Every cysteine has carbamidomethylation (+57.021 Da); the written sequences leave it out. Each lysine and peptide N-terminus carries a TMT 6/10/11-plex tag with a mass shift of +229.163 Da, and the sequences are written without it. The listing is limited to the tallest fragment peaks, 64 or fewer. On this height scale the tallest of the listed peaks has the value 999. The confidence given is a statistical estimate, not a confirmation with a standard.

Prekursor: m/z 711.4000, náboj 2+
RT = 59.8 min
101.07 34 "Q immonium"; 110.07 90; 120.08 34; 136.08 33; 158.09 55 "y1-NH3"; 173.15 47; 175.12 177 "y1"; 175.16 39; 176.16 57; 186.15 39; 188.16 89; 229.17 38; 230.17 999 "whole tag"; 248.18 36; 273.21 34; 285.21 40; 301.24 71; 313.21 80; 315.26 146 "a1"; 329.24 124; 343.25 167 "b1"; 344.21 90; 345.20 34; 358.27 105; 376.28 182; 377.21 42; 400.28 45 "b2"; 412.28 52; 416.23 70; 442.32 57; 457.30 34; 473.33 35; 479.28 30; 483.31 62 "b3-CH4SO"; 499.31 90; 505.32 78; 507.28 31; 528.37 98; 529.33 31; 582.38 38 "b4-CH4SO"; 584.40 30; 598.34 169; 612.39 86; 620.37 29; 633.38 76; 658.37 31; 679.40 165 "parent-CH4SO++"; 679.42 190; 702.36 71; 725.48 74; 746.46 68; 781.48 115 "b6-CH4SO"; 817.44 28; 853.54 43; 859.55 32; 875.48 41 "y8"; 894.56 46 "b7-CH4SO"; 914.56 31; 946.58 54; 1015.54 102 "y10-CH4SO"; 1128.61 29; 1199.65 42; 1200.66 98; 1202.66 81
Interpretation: LGM(+15.99)VQAIMSAR
Confidence: fair
Measured neutral mass: 1420.785 Da

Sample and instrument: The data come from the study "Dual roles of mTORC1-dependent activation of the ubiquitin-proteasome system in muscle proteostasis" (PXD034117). Sample organism: Mus musculus. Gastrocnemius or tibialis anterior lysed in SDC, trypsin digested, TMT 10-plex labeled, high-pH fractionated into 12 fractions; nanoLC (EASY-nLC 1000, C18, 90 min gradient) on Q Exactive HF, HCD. Peptides were produced with trypsin as the protease. For these measurements the instrument was Q Exactive HF.